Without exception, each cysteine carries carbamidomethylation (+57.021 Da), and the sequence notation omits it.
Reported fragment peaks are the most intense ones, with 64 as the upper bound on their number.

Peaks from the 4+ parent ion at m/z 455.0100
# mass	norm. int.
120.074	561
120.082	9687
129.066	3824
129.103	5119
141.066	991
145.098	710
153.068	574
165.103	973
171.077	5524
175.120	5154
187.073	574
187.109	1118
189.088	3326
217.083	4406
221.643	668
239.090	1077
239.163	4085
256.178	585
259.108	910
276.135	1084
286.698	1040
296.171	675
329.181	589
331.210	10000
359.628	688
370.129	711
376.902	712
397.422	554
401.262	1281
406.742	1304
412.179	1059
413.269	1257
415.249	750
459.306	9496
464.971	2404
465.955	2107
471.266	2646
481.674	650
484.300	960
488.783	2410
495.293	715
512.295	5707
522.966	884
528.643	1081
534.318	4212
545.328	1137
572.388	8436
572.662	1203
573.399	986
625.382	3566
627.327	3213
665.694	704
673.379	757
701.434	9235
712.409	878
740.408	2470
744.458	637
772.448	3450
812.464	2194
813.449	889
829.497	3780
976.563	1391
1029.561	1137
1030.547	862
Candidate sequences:
#1 TDVRQQLFQELKGVR - fairly high
Modified residues: none
Theoretical neutral mass: 1815.9955 Da
Error: +8.4 ppm
Cleavages seen: 11 of 14
Source protein: Chaperone Ric-8A (RIC8A, Q9NPQ8)
Protein positions: 176-190
Protein's organism: Homo sapiens
Explained peaks: 175.120 [y1+], 331.210 [y3+], 459.306 [y4+], 572.388 [y5+], 286.698 [y5++], 701.434 [y6+], 829.497 [y7+], 415.249 [y7++], 976.563 [y8+], 488.783 [y8++], 545.328 [y9++], 673.379 [y11++], 534.318 [y13+++], 572.662 [y14+++], 217.083 [b2+], 256.178 [y2-H2O+], 221.643 [y4-NH3++], 812.464 [y7-NH3+], 406.742 [y7-NH3++], 813.449 [b14-NH3++], 189.088 [a2+], 276.135 [internal FQ], 512.295 [internal VRQQ], 120.082 [immonium F]

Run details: The sample analysed here came from Homo sapiens. Peptides were produced with trypsin as the protease. Precursor fragmentation: HCD.